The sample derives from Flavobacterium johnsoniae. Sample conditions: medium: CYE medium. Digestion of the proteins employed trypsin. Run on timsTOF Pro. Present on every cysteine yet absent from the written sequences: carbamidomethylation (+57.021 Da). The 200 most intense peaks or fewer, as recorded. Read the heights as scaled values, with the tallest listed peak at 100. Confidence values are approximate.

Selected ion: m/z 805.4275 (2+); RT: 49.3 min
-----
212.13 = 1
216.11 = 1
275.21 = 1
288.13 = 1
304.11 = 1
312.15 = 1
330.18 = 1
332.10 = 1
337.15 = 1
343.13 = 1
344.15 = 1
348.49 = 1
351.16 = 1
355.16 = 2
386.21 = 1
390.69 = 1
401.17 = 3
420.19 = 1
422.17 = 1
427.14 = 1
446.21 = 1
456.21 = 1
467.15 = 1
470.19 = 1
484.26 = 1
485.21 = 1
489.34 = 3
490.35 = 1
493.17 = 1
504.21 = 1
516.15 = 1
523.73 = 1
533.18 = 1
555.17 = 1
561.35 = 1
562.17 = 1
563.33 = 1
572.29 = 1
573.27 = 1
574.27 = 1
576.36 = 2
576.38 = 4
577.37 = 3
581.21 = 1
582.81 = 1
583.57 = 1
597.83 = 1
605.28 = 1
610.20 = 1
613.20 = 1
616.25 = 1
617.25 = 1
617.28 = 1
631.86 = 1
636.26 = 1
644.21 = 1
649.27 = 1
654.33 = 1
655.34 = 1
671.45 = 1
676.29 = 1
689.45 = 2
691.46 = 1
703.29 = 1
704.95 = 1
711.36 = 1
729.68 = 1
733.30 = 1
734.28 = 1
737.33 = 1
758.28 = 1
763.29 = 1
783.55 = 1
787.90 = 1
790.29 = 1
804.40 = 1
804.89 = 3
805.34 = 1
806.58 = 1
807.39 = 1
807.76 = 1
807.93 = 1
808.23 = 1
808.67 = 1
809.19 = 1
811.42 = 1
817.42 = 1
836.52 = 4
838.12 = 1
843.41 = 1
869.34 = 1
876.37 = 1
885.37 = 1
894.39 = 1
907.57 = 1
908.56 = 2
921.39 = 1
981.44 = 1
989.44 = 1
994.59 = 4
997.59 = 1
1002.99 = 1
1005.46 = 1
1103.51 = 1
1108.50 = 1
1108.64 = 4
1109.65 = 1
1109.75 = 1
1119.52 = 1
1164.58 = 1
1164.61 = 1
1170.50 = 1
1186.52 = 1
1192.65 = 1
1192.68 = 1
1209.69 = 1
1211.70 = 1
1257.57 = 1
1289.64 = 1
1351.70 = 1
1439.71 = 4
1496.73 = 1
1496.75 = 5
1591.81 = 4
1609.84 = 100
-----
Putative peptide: LGDDTNSAFISTLKK, 99%
Formula: C70H116N18O25 | Precursor mass error: +2.8 ppm | Share of listed intensity explained: 63% | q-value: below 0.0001 | Protein match: beta-N-acetylhexosaminidase (SAMN05444388_102381, A0A1M5J4G6) | Protein positions: 432-446 | Species: Flavobacterium johnsoniae | Measured neutral mass: 1608.840 Da
Fragment matches: y2 = 275.21, b4 = 401.17, internal-NSAF = 420.19, y4 = 489.34, y4 iso1 = 490.35, y5 = 576.38, b6 = 616.25, y6-H2O = 671.45, y6 = 689.45, b7 = 703.29, y13-H2O++ = 711.36, y7 = 836.52, y8 = 907.57, b9 = 921.39, y9 = 994.59, b11-H2O = 1103.51, y10 = 1108.64, y11-NH3 = 1192.65, y11 = 1209.69, y13 = 1439.71, y14 = 1496.75, parent = 1609.84